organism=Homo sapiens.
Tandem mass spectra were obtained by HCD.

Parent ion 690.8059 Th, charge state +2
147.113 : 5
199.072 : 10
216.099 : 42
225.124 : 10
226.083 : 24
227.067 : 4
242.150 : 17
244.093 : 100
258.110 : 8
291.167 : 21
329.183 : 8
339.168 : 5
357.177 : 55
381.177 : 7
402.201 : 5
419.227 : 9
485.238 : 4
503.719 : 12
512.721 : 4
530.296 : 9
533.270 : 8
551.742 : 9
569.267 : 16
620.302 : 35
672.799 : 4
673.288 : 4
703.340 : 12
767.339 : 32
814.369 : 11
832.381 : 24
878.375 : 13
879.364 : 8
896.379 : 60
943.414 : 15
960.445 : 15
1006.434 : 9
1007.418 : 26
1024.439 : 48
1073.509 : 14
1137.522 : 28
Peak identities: 147.113 (y1 +K) | 291.167 (y3 +GS) | 419.227 (y4 +Q) | 533.270 (y5 +N) | 620.302 (y6 +S) | 767.339 (y7 +M(+15.99)) | 896.379 (y8 +E) | 1024.439 (y9 +Q) | 512.721 (y9 2+) | 1137.522 (y10 +L) | 569.267 (y10 2+) | 244.093 (b2 +NE) | 357.177 (b3 +L) | 485.238 (b4 +Q) | 402.201 (y4-NH3) | 703.340 (y7-CH4SO) | 832.381 (y8-CH4SO) | 878.375 (y8-H2O) | 960.445 (y9-CH4SO) | 1006.434 (y9-H2O) | 1007.418 (y9-NH3) | 503.719 (y9-H2O 2+) | 226.083 (b2-H2O) | 227.067 (b2-NH3) | 339.168 (b3-H2O) | 216.099 (a2) | 329.183 (a3) | 242.150 (int(LQ)) | 258.110 (int(QE))
Possible identities:
1. NELQEM(+15.99)SNQGSK (prob. 99%)
Mods: oxidation on M6 | Elemental formula: C53H89N17O24S | Calculated mass: 1379.5987 Da | Precursor mass error: -1.1 ppm | Backbone bonds with an ion: 9 of 11 | Protein: Clusterin (CLU, P10909) | Protein positions: 29-40 | Order not fixed by the main ion series: N1-E2, G10-S11